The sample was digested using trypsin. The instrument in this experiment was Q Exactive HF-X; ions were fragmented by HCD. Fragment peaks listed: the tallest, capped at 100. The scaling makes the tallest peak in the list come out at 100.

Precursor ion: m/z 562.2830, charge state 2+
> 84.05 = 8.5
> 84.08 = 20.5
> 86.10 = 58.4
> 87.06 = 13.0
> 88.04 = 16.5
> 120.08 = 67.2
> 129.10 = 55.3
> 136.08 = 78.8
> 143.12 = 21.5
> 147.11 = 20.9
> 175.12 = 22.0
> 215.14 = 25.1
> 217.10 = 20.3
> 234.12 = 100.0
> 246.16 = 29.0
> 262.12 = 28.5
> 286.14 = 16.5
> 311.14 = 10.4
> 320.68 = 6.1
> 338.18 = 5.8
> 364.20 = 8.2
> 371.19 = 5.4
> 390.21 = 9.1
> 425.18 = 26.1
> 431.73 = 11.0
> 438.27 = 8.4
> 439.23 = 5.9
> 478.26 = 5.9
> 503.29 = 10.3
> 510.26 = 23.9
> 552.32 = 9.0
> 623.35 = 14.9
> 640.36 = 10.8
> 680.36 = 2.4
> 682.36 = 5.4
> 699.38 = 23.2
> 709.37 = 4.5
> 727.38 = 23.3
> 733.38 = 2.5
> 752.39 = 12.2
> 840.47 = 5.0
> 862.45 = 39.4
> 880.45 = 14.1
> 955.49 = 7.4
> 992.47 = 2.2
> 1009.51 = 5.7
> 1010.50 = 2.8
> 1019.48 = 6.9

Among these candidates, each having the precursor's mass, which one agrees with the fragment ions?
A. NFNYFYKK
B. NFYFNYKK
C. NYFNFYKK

Option B. The counts of b and y ions that match are 6 for A, 9 for B and 5 for C.

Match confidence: secure, 99%
Peak identities:
- 84.08: immonium K-NH3
- 87.06: a1
- 120.08: immonium F
- 129.10: y1-H2O
- 136.08: immonium Y
- 147.11: y1
- 234.12: a2
- 262.12: b2
- 311.14: internal FY
- 425.18: b3
- 431.73: y6(2+)
- 438.27: y3
- 552.32: y4
- 682.36: y5-NH3
- 699.38: y5
- 862.45: y6
- 1009.51: y7